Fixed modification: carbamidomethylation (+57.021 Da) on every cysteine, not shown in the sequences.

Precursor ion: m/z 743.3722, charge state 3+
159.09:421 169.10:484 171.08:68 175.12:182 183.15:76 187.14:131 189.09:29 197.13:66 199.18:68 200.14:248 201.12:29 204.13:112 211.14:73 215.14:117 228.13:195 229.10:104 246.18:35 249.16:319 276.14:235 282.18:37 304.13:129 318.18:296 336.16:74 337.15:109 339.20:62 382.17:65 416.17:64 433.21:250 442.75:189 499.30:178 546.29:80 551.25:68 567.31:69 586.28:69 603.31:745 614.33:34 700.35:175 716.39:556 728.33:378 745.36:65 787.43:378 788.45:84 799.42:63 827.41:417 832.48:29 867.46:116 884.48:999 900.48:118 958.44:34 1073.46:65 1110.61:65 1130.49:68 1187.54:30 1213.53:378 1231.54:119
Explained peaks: y2 +GK (204.13), y3 +N (318.18), y4 +D (433.21), y5 +L (546.29), y6 +G (603.31), y7 +I (716.39), y8 +A (787.43), y9 +P (884.48), y9^2+ (442.75), b6 (728.33), b7 +V (827.41), b8 +M (958.44), b10 +DG (1130.49), b11 +T (1231.54), y4-17 (416.17), y6-17 (586.28), y9-17 (867.46), b11-18 (1213.53), a2 (249.16), a6 (700.35), internal PA (169.10), internal LP-28 (183.15), internal TL-28 (187.14), internal TL-18 (197.13), internal LP (211.14), internal TL (215.14), internal LPA (282.18), internal PAIG (339.20), internal PAIGLD (567.31)
Candidates, best first: {"LYQDAHVMDGTLPAIGLDNGK": "99%"}
Modifications: none; Bond coverage: 13 of 20; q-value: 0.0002; Order taken from the database: L1-H6, D9-G10, G20-K21

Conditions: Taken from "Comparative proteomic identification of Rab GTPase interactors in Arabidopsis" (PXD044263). The sample comes from Arabidopsis thaliana. Sample conditions: strain: Col-0; material: roots; treatment: naphthyl acetic acid; dose: 5 µM; time: 3 days after treatment (17 days growth); medium: 0.3x Murashige and Skoog, 1% sucrose, liquid; extract: anti-GFP co-immunoprecipitation of crosslinked microsomes. Cleaved with trypsin. Analysis was carried out on Q Exactive.